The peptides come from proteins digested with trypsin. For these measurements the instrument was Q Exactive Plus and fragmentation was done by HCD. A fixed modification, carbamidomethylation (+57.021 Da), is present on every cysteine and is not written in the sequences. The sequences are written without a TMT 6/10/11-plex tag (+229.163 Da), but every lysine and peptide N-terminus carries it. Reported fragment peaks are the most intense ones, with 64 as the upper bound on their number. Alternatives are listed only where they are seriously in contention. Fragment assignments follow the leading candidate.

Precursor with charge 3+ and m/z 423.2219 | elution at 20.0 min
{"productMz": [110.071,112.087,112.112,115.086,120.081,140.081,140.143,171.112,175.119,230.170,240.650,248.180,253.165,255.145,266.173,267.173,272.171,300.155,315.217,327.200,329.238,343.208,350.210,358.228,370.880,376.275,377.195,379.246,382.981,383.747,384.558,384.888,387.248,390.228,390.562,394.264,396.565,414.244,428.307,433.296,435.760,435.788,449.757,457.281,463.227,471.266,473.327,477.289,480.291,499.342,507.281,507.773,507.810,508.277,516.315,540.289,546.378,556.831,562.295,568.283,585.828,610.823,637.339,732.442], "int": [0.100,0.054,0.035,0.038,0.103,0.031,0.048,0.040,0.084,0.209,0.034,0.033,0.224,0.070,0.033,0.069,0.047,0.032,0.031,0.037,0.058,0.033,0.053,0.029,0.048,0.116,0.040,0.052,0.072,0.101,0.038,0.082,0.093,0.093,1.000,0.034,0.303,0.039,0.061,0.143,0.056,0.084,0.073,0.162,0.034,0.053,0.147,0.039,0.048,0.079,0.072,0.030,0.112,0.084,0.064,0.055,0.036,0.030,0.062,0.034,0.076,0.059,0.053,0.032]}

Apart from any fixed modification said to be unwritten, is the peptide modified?
Yes, namely phosphorylation on S4.

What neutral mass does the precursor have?
Applying (m/z − 1.00728) × 3 yields 1266.644 Da.

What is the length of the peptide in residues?
A total of 9 residues.

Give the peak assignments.
390.562  prec-H3PO4+++
230.170  cleaved tag
120.081  immonium F
175.119  y1+
449.757  b7-H3PO4++
255.145  y2-NH3+
267.173  b2++
516.315  b2-NH3+
540.289  y6-H3PO4+
112.087  immonium R-NH3
637.339  y7-H3PO4+
471.266  y5+
350.210  b4-H3PO4++
272.171  y2+
414.244  y4+
463.227  b6++
343.208  y3+

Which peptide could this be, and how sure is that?
FRPS[+79.9663]GAAPR (near certain, 99%)

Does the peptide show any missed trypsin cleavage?
Missed sites: 0.

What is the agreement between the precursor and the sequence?
The calculated m/z equals 423.2218; accordingly, the error equals +0.1 ppm.